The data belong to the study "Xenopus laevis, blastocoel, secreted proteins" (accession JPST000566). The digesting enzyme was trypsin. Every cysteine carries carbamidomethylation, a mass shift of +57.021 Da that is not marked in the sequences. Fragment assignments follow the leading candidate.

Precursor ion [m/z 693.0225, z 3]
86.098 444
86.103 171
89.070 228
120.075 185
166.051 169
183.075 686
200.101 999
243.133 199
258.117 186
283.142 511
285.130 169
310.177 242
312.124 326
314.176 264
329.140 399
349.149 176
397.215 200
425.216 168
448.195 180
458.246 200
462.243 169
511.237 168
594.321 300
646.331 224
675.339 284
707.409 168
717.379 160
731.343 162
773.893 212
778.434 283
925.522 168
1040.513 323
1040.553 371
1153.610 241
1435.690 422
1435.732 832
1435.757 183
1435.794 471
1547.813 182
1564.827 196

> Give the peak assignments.
310.177 → y(2)
594.321 → y(4)
707.409 → y(5)
778.434 → y(6)
925.522 → y(7)
1040.513 → y(8)
1153.610 → y(9)
1435.732 → y(12)
1564.827 → y(13)
200.101 → b(2)
329.140 → b(3)
1547.813 → y(13)-17
773.893 → y(13)-18^2
183.075 → b(2)-17
312.124 → b(3)-17
243.133 → int. IE
283.142 → int. PAN
314.176 → int. EAI
448.195 → int. HFY
86.098 → L/I immonium

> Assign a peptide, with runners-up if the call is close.
1) AQEAIEPANIDFALHFYK: secure, 99%

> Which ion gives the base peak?
m/z: 200.101 | Ion: b(2) | Description: the first 2 residues (AQ), charge 1+

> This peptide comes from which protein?
Thyroxine-binding globulin (serpina3.L, A0A1L8F9L8), residues 35 to 52.